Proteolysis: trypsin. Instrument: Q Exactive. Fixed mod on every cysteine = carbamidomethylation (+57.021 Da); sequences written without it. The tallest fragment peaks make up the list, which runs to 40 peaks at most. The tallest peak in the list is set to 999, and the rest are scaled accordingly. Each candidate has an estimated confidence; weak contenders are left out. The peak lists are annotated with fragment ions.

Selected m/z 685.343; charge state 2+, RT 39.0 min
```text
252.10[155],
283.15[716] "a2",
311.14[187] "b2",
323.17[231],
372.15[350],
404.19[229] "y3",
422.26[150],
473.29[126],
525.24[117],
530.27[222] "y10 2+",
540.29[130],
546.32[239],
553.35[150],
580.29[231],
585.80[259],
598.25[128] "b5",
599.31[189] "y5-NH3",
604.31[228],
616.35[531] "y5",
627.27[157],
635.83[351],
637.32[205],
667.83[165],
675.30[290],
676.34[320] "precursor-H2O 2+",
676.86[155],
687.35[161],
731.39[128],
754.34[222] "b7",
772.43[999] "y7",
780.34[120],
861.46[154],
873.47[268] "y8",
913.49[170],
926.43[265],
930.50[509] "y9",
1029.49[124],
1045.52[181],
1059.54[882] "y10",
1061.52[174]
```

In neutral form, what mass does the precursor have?
1368.671 Da, where the mass equals 2 times (m/z − 1.00728).

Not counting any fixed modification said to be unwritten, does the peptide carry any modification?
Negative.

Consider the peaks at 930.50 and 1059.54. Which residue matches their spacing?
For a gap of 129.04, the match is glutamate (E), with residue mass 129.04.

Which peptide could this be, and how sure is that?
1) YFEGTGVLVNDR: 0.99